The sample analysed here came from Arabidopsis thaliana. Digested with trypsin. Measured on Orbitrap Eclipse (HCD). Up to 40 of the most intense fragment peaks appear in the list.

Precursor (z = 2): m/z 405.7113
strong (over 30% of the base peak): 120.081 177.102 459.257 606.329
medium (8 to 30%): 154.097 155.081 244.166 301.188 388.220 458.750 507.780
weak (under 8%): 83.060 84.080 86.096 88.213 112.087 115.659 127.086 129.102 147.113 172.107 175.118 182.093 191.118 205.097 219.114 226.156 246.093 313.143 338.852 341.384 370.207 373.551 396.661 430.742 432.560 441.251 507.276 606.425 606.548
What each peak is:
mz,ion
84.080,immonium K-NH3
120.081,immonium F
127.086,internal GP-CO
129.102,y1-H2O
147.113,y1
155.081,internal GP
177.102,a2
191.118,internal FA-CO
205.097,b2
219.114,internal FA
226.156,y2-H2O
244.166,y2
301.188,y3
370.207,y4-H2O
388.220,y4
441.251,y5-H2O
459.257,y5
606.329,y6
Putative peptide: GFFASGPK (high)
Modified residues: none | Calculated monoisotopic mass: 809.4072 Da | Precursor error: +1.1 ppm | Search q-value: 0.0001 | Precursor neutral mass: 809.408 Da | Order not shown by the fragments: G1-F2